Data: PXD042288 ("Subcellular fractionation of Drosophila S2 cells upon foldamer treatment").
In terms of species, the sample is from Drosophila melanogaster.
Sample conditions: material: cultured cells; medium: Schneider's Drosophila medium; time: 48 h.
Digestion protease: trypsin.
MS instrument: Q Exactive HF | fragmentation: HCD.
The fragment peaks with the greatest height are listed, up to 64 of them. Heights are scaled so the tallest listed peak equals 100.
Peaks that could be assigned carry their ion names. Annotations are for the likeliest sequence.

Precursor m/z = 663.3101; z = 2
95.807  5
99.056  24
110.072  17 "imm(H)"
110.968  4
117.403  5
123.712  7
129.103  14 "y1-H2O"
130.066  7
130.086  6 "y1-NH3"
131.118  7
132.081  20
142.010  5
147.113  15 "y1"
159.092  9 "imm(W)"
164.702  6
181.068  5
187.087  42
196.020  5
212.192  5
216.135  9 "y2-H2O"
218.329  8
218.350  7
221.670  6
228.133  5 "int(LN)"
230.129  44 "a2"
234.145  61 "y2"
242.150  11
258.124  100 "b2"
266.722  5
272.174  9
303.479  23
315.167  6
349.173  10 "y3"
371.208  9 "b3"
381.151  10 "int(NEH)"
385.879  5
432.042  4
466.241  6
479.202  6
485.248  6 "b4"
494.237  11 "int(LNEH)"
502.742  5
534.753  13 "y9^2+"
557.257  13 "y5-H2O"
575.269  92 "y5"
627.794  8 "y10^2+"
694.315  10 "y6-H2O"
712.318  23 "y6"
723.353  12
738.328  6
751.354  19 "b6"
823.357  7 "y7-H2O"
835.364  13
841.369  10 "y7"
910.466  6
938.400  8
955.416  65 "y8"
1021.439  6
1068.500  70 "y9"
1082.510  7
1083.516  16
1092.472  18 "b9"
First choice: AWLNEHPEDSK
Confidence: 99%
Theoretical neutral mass: 1324.6048 Da; Error: +0.7 ppm; Share of listed intensity explained: 68%; Bonds covered: 9 of 10; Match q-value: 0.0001; Protein: Uroporphyrinogen decarboxylase (Urod, Q9V595); Order not shown by the fragments: P7-E8